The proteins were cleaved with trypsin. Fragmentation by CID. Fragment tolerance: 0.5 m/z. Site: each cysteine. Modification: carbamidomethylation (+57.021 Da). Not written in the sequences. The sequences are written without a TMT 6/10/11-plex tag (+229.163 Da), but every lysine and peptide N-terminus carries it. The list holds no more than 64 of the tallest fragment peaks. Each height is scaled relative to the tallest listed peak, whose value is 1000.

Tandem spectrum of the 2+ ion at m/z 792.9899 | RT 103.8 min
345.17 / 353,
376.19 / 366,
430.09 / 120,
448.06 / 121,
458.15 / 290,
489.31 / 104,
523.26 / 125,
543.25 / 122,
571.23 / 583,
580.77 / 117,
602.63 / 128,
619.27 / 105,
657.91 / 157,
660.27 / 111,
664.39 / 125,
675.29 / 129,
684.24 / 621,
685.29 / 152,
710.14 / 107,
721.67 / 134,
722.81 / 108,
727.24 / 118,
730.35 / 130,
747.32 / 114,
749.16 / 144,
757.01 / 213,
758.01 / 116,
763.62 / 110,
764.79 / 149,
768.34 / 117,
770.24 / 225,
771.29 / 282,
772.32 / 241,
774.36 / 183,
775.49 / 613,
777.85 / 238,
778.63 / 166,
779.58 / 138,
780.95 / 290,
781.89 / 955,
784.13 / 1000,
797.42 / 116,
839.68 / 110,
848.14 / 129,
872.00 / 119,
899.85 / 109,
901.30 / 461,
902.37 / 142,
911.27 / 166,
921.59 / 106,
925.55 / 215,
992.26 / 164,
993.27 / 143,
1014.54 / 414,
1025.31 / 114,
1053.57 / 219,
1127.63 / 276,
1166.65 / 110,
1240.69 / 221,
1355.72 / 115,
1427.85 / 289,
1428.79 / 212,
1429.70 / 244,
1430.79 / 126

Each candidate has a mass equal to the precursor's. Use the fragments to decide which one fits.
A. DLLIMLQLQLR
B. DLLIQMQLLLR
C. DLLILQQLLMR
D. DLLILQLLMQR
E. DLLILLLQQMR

Choice C (DLLILQQLLMR).

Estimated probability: 0.99
Labelled peaks:
y5	660.27
y7	901.30
y8	1014.54
y9	1127.63
y10	1240.69
b1	345.17
b2	458.15
b3	571.23
b4	684.24
b5	797.42
b6	925.55
b7	1053.57
b8	1166.65
a3	543.25
p-H2O(2+)	784.13
b4 isotope	685.29
y7 isotope	902.37